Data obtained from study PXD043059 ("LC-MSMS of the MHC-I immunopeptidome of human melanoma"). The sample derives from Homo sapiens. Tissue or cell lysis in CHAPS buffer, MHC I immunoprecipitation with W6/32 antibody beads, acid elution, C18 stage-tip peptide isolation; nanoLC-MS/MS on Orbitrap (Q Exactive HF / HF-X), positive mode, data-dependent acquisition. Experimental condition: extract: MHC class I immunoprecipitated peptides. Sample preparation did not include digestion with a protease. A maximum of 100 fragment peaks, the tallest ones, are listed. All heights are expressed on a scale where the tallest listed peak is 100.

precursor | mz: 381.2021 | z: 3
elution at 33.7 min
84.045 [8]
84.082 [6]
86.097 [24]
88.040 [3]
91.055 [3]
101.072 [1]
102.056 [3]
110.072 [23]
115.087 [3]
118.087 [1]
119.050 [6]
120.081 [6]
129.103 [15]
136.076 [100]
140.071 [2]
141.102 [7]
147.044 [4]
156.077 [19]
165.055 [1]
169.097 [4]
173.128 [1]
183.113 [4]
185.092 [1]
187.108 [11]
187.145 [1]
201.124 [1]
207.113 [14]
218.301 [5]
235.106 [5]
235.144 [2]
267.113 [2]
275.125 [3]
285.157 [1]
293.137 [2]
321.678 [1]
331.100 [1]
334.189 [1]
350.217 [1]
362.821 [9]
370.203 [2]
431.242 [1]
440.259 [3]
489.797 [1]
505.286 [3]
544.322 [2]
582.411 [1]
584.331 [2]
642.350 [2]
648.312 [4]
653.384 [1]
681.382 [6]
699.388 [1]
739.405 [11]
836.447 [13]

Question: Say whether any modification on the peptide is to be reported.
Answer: No, none to report.

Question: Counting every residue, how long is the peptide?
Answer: A total of 10 residues.

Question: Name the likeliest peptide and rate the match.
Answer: YAAPPHVIHH (prob. 99%)

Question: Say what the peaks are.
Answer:
136.08  imm Y
86.10  imm L/I
110.07  imm H
156.08  y1
207.11  a2
836.45  y7
739.41  y6
141.10  internal AP-28
681.38  internal PPHVIH
235.11  b2
169.10  internal AP
505.29  y4
275.13  y2-18
584.33  internal PHVIH
370.20  y6(2+)
544.32  internal PPHVI
642.35  y5
293.14  y2
431.24  internal PPHV
350.22  internal HVI
321.68  y5(2+)
334.19  internal PHV

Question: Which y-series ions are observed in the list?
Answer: y1, y2, y4, y5, y6 and y7.

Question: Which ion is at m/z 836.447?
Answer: The peak at m/z 836.447 is y7: the last 7 residues (PPHVIHH), charge 1+.

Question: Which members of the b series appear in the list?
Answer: b2.

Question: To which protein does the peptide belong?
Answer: Myelin-associated neurite-outgrowth inhibitor (FAM168B, A1KXE4), residues 109 to 118.